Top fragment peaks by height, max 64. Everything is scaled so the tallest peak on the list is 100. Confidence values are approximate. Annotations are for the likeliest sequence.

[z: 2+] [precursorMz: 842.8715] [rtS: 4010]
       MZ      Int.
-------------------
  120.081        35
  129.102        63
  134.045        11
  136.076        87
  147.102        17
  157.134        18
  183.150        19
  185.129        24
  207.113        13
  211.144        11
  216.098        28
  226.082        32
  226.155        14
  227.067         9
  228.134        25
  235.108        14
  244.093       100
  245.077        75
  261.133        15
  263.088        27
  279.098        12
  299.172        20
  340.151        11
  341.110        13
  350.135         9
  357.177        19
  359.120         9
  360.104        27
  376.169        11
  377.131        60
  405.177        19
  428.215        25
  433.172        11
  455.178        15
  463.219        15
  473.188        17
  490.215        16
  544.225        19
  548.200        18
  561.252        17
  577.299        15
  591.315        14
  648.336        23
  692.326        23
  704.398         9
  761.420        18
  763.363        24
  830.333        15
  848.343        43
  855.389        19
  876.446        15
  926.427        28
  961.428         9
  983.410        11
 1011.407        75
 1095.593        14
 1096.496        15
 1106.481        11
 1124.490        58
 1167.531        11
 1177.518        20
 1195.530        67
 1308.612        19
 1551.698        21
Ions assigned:
  134.05 y(1)
  136.08 imm. Y
  157.13 internal IA-CO
  185.13 internal IA
  207.11 internal AY-CO
  216.10 internal NE-CO
  226.08 internal NE-H2O
  228.13 internal LN
  235.11 internal AY
  244.09 internal NE
  245.08 y(2)-H2O
  263.09 y(2)
  279.10 internal YD
  299.17 internal ALN
  350.14 internal AYD
  357.18 internal LNE
  359.12 y(3)-H2O
  360.10 y(3)-NH3
  377.13 y(3)
  405.18 a(4)
  428.22 internal ALNE
  433.17 b(4)
  463.22 internal DYIA
  473.19 y(4)-NH3
  490.22 y(4)
  544.23 y(5)-NH3
  548.20 b(5)
  561.25 y(5)
  830.33 b(8)-H2O
  848.34 b(8)
  983.41 a(9)
  1011.41 b(9)
  1096.50 a(10)
  1106.48 b(10)-H2O
  1124.49 b(10)
  1167.53 a(11)
  1177.52 b(11)-H2O
  1195.53 b(11)
  1308.61 b(12)
  1551.70 b(14)
Proposed peptides:
1) [Gln->pyro-Glu]-QSAYDGKDYIALNED (almost certain)
Mods: cyclisation to pyroglutamate on the N-terminus | Calculated monoisotopic mass: 1683.7264 Da | Precursor error: +1.2 ppm | Source protein: HLA class I histocompatibility antigen, C alpha chain (HLA-C, P10321) | Residues: 139-153 | Measured neutral mass: 1683.728 Da | Stretches of unproven order: Q1-Y4, G6-D8

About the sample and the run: Species in the dataset: Homo sapiens and Human immunodeficiency virus 1. Conditions of this sample: strain: CD4.221-C*12:02; material: B lymphoblastoid cells; treatment: HIV-1 NL4-3 PolV472A infection; genotype: virus Pol V472A mutant; time: 3 days post infection; extract: HLA class I peptides (W6/32 immunoprecipitation); fraction: even fraction pool. These peptides were analyzed without prior protease digestion. Instrument used: Q Exactive HF.